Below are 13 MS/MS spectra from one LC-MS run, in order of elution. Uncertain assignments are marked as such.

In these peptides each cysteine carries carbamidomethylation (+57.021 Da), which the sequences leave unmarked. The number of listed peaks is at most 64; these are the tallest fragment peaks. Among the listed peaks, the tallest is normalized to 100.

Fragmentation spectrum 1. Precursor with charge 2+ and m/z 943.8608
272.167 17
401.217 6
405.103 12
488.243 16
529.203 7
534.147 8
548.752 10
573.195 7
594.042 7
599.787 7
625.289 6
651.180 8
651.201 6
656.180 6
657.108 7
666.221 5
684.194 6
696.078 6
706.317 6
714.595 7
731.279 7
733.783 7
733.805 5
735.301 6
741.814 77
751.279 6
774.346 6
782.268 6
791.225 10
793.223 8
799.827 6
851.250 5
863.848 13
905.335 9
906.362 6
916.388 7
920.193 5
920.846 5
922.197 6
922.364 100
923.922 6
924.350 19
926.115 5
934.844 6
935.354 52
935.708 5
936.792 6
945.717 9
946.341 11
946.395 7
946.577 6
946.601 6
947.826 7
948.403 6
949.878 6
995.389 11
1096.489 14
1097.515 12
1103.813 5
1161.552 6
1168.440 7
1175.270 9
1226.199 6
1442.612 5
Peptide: CEDPCEGENK[Carbamyl]HSEPR
Match confidence: 0.35
Also possible: none close
Fragment assignments: 272.167 y2 | 405.103 b3 | 488.243 y4 | 548.752 y9^2+ | 573.195 internal PCEGE | 625.289 y5 | 741.814 y12^2+ | 791.225 b6 | 863.848 y14^2+ | 935.354 precursor-NH3^2+ | 1096.489 y9

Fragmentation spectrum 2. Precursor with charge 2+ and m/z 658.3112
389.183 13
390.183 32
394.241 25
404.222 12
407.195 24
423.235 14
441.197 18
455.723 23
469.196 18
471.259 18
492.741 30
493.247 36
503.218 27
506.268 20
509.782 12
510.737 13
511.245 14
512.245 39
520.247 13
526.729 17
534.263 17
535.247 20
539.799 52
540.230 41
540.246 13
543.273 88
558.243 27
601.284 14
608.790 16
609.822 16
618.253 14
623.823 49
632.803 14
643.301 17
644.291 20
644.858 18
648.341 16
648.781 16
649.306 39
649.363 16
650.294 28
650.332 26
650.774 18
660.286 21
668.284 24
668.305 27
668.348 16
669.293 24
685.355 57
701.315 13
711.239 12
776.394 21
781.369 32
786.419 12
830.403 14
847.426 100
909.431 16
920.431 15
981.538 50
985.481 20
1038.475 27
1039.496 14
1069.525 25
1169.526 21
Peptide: TETHAQLQEMK
Match confidence: 0.99
Also possible: none close
Fragment assignments: 389.183 y3-H2O | 407.195 y3 | 469.196 b4 | 492.741 y8^2+ | 493.247 y8^2+ iso1 | 510.737 b9-H2O^2+ | 512.245 a5 | 534.263 y9-H2O^2+ | 535.247 y4 | 540.246 b5 | 543.273 y9^2+ | 648.341 y5 | 649.306 precursor-H2O^2+ | 650.294 b6-H2O | 668.305 b6 | 776.394 y6 | 781.369 b7 | 830.403 y7-NH3 | 847.426 y7 | 909.431 b8 | 1038.475 b9 | 1169.526 b10

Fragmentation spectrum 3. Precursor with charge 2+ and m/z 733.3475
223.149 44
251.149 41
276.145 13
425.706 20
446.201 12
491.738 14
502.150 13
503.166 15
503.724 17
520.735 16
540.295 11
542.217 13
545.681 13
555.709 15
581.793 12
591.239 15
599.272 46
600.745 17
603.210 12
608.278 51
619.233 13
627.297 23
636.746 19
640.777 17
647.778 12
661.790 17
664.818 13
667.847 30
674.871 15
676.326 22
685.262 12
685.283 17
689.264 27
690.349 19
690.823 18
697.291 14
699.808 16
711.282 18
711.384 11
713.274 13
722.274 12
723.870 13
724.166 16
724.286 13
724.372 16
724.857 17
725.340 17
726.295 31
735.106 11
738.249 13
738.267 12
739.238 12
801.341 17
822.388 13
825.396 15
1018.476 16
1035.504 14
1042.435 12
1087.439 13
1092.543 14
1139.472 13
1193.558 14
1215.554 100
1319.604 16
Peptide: HIPGYQQASSSYK
Match confidence: 0.35
Also possible: none close
Fragment assignments: 251.149 b2 | 446.201 internal PGYQ | 491.738 b9^2+ | 599.272 y11-H2O^2+ | 608.278 y11^2+ | 664.818 y12^2+ | 724.857 precursor-NH3^2+ | 1215.554 y11 | 1319.604 b12

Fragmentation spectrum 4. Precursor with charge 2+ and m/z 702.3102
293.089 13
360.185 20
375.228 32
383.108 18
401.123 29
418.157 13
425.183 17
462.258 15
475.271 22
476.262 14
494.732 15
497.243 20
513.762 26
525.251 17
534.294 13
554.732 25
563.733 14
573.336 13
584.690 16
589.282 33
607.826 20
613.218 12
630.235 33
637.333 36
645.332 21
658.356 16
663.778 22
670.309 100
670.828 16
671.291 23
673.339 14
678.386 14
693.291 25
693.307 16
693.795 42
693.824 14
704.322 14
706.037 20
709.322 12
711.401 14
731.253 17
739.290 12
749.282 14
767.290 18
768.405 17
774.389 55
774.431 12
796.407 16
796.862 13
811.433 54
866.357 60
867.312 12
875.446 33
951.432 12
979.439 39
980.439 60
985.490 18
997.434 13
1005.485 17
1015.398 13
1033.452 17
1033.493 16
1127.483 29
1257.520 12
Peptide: [Glu->pyro-Glu]-EDSSQTHVLM[Oxidation]MK
Match confidence: 0.40
Also possible: [Glu->pyro-Glu]-EDSSQTHVLMM[Oxidation]K, 0.35
Localization is not certain.
Fragment assignments, taking the likeliest candidate: 401.123 b4 | 425.183 y3 | 554.732 b10-H2O^2+ | 563.733 b10^2+ | 573.336 y5-CH4SO | 589.282 y10^2+ | 613.218 b6-NH3 | 630.235 b6 | 637.333 y5 | 670.309 precursor-CH4SO^2+ | 693.307 precursor-H2O^2+ | 693.795 precursor-NH3^2+ | 739.290 a7 | 749.282 b7-H2O | 767.290 b7 | 774.389 y6 | 866.357 b8 | 875.446 y7 | 979.439 b9 | 985.490 y8-H2O | 1257.520 b11

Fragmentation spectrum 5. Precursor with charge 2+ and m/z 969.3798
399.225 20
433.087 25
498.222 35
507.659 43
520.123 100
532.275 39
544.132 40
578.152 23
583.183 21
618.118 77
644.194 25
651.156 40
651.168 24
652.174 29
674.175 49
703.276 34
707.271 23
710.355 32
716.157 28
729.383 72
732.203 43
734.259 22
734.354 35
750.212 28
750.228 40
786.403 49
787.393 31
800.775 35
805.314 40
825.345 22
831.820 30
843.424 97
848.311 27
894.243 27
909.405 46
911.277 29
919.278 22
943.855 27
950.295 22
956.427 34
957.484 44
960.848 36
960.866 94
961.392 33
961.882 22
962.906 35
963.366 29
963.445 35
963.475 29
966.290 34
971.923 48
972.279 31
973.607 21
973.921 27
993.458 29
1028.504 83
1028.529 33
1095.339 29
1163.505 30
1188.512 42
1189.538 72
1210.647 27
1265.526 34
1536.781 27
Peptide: CCNS[Dehydrated]M[Oxidation]VCNAGGPTNLER
Match confidence: 0.40
Also possible: none close
Fragment assignments: 651.168 b5 | 729.383 y6 | 750.228 b6 | 786.403 y7 | 843.424 y8 | 960.866 precursor-NH3^2+ | 1028.504 y10 | 1095.339 b9

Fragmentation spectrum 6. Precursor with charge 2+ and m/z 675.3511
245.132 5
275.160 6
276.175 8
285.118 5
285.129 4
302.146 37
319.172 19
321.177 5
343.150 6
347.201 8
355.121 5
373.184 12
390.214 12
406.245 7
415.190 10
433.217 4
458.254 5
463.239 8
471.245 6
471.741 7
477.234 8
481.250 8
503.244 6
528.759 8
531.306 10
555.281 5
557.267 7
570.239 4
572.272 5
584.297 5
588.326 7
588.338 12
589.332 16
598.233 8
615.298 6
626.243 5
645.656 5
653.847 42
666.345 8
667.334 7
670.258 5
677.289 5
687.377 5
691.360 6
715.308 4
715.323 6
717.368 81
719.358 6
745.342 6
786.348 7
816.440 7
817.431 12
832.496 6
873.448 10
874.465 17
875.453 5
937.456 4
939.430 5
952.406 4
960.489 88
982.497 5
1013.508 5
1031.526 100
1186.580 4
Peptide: FK[Carbamyl]ASGVEGADVVK
Match confidence: 0.85
Also possible: [Carbamyl]-FKASGVEGADVVK, 0.05
Localization is not certain.
Fragment assignments, taking the likeliest candidate: 302.146 b2-NH3 | 319.172 b2 | 373.184 b3-NH3 | 390.214 b3 | 471.741 y10-H2O^2+ | 477.234 b4 | 531.306 y5 | 588.338 y6 | 666.345 precursor-H2O^2+ | 717.368 y7 | 745.342 b7-NH3 | 816.440 y8 | 873.448 y9 | 960.489 y10 | 1013.508 y11-H2O | 1031.526 y11 | 1186.580 b12-NH3

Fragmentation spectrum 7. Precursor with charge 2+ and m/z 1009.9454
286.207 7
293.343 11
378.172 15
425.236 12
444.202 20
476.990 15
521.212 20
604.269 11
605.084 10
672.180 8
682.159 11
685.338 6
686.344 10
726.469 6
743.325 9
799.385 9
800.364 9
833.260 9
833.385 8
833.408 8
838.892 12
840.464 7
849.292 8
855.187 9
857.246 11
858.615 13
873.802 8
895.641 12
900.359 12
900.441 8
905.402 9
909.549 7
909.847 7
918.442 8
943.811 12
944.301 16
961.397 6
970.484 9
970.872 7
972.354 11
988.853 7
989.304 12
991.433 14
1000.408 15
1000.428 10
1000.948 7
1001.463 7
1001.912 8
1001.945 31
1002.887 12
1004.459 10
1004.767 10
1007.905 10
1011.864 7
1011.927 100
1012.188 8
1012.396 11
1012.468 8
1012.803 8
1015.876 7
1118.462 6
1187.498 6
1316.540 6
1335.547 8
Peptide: unknown

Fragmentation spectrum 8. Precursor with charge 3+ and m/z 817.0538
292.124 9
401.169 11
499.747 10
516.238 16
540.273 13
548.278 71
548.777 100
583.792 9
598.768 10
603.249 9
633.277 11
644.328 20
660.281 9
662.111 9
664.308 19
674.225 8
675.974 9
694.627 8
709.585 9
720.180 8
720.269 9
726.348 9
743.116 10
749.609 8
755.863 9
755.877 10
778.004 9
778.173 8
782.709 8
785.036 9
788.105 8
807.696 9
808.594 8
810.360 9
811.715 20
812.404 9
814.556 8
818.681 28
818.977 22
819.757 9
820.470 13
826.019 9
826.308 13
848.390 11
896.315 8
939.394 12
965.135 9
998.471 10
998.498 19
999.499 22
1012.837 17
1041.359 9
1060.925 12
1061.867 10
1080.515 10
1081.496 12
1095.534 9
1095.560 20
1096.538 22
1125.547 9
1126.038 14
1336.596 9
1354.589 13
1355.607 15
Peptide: SNQACQHLSGLSAPPWAKPEDR
Match confidence: 0.90
Also possible: none close
Fragment assignments: 401.169 b4 | 499.747 y8^2+ | 516.238 y4 | 548.278 y9^2+ | 583.792 y10^2+ | 598.768 b11^2+ | 633.277 b12-H2O^2+ | 644.328 y5 | 726.348 b14^2+ | 755.877 y14^2+ | 812.404 y15^2+ | 826.308 b7 | 939.394 b8 | 998.498 y8 | 999.499 y8 iso1 | 1080.515 b20^2+ | 1095.560 y9 | 1336.596 b13-H2O | 1354.589 b13

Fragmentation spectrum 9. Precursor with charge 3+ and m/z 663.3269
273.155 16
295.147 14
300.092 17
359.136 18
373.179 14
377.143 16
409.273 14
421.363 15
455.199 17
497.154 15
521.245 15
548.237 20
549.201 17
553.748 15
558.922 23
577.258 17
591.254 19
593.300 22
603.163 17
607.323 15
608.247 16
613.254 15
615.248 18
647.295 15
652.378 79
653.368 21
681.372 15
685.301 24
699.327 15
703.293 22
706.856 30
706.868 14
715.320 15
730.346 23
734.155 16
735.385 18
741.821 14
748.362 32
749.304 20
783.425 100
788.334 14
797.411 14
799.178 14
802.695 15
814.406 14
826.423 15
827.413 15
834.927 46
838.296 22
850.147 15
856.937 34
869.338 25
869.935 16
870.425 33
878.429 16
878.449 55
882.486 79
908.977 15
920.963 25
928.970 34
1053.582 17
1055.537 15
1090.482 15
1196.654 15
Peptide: MTSGVTGDWK[Carbamyl]VMNILHR
Match confidence: 0.80
Also possible: none close
Fragment assignments: 295.147 y2-NH3 | 359.136 b4-H2O | 377.143 b4 | 553.748 b10^2+ | 577.258 b6 | 652.378 y5 | 748.362 y12-NH3^2+ | 749.304 b8 | 783.425 y6 | 797.411 y13-H2O^2+ | 826.423 y14-NH3^2+ | 834.927 y14^2+ | 869.935 y15-NH3^2+ | 878.449 y15^2+ | 882.486 y7 | 928.970 y16^2+ | 1053.582 y8

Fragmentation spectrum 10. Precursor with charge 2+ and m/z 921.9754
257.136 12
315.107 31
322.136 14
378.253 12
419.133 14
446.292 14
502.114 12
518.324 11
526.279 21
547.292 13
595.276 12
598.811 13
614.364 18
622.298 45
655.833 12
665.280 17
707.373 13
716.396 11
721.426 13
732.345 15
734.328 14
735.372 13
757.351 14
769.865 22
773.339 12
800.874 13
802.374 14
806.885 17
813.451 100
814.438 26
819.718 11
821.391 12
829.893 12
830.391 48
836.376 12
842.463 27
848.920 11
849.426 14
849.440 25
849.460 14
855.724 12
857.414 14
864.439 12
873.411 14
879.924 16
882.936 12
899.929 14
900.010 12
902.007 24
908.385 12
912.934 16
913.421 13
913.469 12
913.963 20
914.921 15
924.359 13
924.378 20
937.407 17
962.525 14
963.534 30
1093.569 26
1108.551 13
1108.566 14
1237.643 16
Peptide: CGPPPLIQTAAHPNLEK
Match confidence: 0.55
Also possible: none close
Fragment assignments: 315.107 b3 | 622.298 b6 | 716.396 y13^2+ | 735.372 b7 | 813.451 y15^2+ | 848.920 b16^2+ | 849.426 b16^2+ iso1 | 913.469 precursor-NH3^2+ | 913.963 precursor-NH3^2+ iso1 | 1108.566 y10

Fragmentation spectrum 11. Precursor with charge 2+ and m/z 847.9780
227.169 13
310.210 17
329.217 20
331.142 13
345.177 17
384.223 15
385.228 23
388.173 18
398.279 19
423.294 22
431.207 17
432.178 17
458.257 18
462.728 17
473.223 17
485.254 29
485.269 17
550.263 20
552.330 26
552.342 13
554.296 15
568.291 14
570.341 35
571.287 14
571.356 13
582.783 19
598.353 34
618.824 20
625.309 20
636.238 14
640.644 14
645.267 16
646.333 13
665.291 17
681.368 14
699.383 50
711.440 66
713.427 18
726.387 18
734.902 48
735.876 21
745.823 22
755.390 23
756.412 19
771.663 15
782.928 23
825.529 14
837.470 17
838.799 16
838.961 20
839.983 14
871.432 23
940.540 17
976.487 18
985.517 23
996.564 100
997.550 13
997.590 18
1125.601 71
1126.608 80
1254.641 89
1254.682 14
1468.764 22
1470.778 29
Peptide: IITLEEGDIILTGT[Dehydrated]PK
Match confidence: 0.80
Also possible: IITLEEGDIILT[Dehydrated]GTPK, 0.05
Localization is not certain.
Fragment assignments, taking the likeliest candidate: 227.169 b2 | 310.210 b3-H2O | 384.223 y4 | 423.294 b4-H2O | 473.223 internal TLEE | 485.269 y5 | 552.342 b5-H2O | 554.296 y11-H2O^2+ | 570.341 b5 | 598.353 y6 | 618.824 y12-H2O^2+ | 681.368 b6-H2O | 699.383 b6 | 711.440 y7 | 726.387 y14-NH3^2+ | 734.902 y14^2+ | 756.412 b7 | 782.928 y15-NH3^2+ | 838.961 precursor-H2O^2+ | 871.432 b8 | 996.564 y10 | 1125.601 y11 | 1126.608 y11 iso1 | 1254.641 y12 | 1468.764 y14

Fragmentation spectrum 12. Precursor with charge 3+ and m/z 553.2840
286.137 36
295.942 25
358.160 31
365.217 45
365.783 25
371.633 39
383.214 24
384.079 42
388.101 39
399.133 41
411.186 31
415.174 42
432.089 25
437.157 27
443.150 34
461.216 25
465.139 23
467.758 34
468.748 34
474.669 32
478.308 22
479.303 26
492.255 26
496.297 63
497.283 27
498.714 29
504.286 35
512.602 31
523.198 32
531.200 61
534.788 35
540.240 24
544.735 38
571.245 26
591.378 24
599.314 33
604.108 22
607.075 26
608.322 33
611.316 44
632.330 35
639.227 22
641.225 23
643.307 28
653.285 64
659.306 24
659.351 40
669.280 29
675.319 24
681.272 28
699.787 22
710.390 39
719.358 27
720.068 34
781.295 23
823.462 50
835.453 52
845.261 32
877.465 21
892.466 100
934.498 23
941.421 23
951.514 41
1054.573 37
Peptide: KFFDDLGDELLFAK
Match confidence: 0.80
Also possible: none close
Fragment assignments: 365.217 y3 | 478.308 y4 | 591.378 y5 | 653.285 b5 | 835.453 y7 | 892.466 y8

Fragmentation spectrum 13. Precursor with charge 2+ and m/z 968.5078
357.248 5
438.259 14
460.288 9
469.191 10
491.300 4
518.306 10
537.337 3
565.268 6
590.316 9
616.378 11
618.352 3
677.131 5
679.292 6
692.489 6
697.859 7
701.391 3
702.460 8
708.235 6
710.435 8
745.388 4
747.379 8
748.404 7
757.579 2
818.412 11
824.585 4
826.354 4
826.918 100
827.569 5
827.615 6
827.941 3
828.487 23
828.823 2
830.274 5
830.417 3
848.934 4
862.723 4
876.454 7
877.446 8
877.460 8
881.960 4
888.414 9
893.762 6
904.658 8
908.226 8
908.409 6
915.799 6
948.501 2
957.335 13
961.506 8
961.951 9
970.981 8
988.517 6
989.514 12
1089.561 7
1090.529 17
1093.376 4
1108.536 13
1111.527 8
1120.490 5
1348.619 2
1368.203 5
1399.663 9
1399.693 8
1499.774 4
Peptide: LAVPGVYFTCPLTGATLR
Match confidence: 0.90
Also possible: none close
Fragment assignments: 460.288 y4 | 537.337 b6 | 618.352 y6 | 818.412 y15-NH3^2+ | 826.918 y15^2+ | 828.487 y8 | 876.454 y16^2+ | 948.501 b9 | 988.517 y9 | 1089.561 y10 | 1090.529 b10-H2O | 1108.536 b10 | 1399.693 y12

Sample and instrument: The study asks how antifreeze protein III (AFP III) protects cynomolgus macaque sperm during cryopreservation. Sperm proteomes of three groups were compared: fresh sperm, sperm frozen-thawed without AFP III, and sperm frozen-thawed with 0.1 µg/ml AFP III. Experimental condition: organism: Macaca fascicularis; material: sperm. The sample was digested using trypsin. Spectra from timsTOF Pro.